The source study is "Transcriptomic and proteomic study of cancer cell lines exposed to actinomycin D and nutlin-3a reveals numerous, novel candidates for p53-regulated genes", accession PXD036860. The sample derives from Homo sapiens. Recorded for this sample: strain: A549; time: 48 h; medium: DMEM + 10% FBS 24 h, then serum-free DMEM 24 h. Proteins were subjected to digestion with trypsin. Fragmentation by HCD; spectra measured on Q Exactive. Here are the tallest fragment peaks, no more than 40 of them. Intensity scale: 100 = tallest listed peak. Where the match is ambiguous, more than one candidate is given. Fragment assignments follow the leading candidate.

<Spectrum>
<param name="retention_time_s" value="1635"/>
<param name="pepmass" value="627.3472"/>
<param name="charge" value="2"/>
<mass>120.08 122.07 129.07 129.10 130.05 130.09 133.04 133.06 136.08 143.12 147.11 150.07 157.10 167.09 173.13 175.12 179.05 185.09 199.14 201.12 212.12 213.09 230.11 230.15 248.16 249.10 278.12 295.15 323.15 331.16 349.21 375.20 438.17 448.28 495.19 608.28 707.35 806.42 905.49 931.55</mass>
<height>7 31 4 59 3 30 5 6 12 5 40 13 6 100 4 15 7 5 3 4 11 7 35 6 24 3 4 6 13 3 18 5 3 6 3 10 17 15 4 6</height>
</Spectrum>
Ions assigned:
y_1 +K: 147.11
y_2 +T: 248.16
y_3 +T: 349.21
y_4 +V: 448.28
y_9: 931.55
b_2 +[Carbamidomethyl]-HQ: 323.15
b_3 +D: 438.17
b_4 +G: 495.19
b_5 +L: 608.28
b_6 +V: 707.35
b_7 +V: 806.42
b_8 +V: 905.49
y_1-18: 129.10
y_1-17: 130.09
y_2-18: 230.15
a_1: 167.09
a_2: 295.15
int VT-28: 173.13
int VV: 199.14
int VT: 201.12
Best candidate: [Carbamidomethyl]-HQDGLVVVTTK (fair)
Neutral mass: 1252.680 Da